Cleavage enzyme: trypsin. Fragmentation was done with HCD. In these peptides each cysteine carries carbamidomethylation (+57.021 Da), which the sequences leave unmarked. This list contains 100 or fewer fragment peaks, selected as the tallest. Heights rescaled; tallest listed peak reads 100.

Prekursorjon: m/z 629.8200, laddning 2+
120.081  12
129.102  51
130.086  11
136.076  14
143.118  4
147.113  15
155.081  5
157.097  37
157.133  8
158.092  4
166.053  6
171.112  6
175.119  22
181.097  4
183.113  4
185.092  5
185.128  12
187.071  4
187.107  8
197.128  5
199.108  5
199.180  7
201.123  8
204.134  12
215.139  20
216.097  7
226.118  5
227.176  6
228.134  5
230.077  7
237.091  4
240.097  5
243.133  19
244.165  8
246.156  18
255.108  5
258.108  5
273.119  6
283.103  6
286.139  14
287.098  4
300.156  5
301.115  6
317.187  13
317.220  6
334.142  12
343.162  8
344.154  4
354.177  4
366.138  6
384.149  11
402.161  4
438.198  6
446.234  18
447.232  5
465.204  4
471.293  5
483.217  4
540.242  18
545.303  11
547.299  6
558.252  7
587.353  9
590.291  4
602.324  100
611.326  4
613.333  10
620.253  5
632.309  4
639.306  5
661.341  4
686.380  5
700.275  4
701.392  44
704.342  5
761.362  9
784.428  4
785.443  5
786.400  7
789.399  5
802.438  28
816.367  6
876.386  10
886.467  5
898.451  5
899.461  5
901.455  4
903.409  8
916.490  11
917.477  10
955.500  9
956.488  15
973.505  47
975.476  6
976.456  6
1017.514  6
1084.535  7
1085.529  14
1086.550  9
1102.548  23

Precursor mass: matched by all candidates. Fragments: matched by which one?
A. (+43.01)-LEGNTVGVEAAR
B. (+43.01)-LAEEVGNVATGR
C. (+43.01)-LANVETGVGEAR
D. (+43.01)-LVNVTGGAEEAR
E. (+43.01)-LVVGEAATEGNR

Which one? A, (+43.01)-LEGNTVGVEAAR. b and y ions matched in the spectrum: 15 for A, 5 for B, 7 for C, 6 for D and 5 for E.

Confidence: 99%
Fragment annotation: 129.102 = a1+; 157.097 = b1+; 158.092 = y1-NH3+; 175.119 = y1+; 183.113 = internal TV-H2O; 187.071 = internal EG; 201.123 = internal TV; 216.097 = internal NT; 246.156 = y2+; 255.108 = internal GNT-H2O; 273.119 = internal GNT; 283.103 = internal EGN-H2O; 286.139 = b2+; 300.156 = internal VEA; 301.115 = internal EGN; 343.162 = b3+; 402.161 = internal EGNT; 446.234 = y4+; 540.242 = b5-H2O+; 545.303 = y5+; 558.252 = b5+; 602.324 = y6+; 639.306 = b6-H2O+; 701.392 = y7+; 784.428 = y8-H2O+; 802.438 = y8+; 899.461 = y9-NH3+; 916.490 = y9+; 955.500 = y10-H2O+; 973.505 = y10+; 1084.535 = b11+; 1085.529 = y11-NH3+; 1102.548 = y11+